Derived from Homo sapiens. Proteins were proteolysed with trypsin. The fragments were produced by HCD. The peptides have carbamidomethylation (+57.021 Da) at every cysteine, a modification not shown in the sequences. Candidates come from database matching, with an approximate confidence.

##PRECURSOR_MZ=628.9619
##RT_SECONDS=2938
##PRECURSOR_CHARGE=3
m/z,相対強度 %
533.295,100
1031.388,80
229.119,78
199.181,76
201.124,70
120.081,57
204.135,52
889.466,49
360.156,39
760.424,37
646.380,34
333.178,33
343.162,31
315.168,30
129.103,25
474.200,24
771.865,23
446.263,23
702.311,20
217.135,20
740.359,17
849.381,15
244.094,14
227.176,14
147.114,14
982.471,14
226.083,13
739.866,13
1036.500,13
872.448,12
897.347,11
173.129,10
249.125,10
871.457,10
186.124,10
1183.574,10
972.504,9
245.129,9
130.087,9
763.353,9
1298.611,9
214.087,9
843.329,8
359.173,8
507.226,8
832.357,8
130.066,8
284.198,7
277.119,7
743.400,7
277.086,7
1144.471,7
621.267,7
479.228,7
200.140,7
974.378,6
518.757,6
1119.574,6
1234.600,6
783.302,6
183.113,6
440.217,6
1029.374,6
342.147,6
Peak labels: y1 at 147.114 | y2 at 204.135 | y3 at 333.178 | y4 at 446.263 | y5 at 533.295 | y6 at 646.380 | y7 at 760.424 | y8 at 889.466 | y9 at 1036.500 | y9++ at 518.757 | y10 at 1183.574 | y13++ at 771.865 | b2 at 229.119 | b3 at 343.162 | b4 at 440.217 | b6 at 702.311 | b7 at 849.381 | y1-H2O at 129.103 | y1-NH3 at 130.087 | y2-H2O at 186.124 | y7-NH3 at 743.400 | y8-H2O at 871.457 | y8-NH3 at 872.448 | y9-CH4SO at 972.504 | y10-CH4SO at 1119.574 | y11-CH4SO at 1234.600 | y13-CH4SO++ at 739.866 | y13-NH3++ at 763.353 | b7-NH3 at 832.357 | a2 at 201.124 | a3 at 315.168 | int PF-CO at 217.135 | int EN-H2O at 226.083 | int EN at 244.094 | int PF at 245.129 | int M[Oxidation]E at 277.086 | int NPF at 359.173 | int PFD at 360.156 | int NPFD at 474.200 | int PFDF at 507.226 | int PFDFM[Oxidation]E at 783.302 | imm F at 120.081
What it could be:
  VENPFDFM[Oxidation]ENISLEGK | 99%
Formula: C83H125N19O29S
Monoisotopic mass: 1883.8611 Da
Mass error: +1.5 ppm
Bonds covered: 13 of 15
Protein match: Ribonucleoside-diphosphate reductase subunit M2 (RRM2, P31350)
Position in protein: 343-358
Measured neutral mass: 1883.864 Da
Order not fixed by the main ion series: V1-E2, F5-D6